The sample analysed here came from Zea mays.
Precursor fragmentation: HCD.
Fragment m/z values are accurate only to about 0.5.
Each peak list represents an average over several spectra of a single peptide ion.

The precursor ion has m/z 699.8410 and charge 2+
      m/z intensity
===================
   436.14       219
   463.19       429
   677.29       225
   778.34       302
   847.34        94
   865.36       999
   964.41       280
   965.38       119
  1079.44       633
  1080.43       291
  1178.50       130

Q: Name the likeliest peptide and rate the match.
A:
1. GYVDVSTVDGATSK - 0.99

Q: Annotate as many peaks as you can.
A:
ion	m/z
y5	463.19
y7	677.29
y8	778.34
y9-H2O	847.34
y9	865.36
y10	964.41
y10 isotope	965.38
y11	1079.44
y11 isotope	1080.43
y12	1178.50